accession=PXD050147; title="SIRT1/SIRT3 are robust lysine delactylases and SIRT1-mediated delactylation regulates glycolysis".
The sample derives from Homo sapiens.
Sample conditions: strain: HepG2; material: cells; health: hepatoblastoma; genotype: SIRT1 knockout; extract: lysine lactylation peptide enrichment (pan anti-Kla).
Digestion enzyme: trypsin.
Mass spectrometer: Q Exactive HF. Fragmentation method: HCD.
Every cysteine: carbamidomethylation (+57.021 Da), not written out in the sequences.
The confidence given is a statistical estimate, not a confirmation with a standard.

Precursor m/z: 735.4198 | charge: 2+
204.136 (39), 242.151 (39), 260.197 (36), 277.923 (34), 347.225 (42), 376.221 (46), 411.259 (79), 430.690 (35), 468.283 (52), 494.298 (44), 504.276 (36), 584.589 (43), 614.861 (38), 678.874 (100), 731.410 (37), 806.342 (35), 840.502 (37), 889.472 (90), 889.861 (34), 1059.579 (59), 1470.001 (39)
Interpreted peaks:
  204.136 y2
  376.221 y4
  411.259 b3
  468.283 b4
  504.276 y5
  678.874 y14 2+
  731.410 y8
  889.472 y10
  1059.579 y12
Leading candidate: LPK[Lactyl]GISAGAVQTAGK (prob. 75%)
Measured neutral mass: 1468.825 Da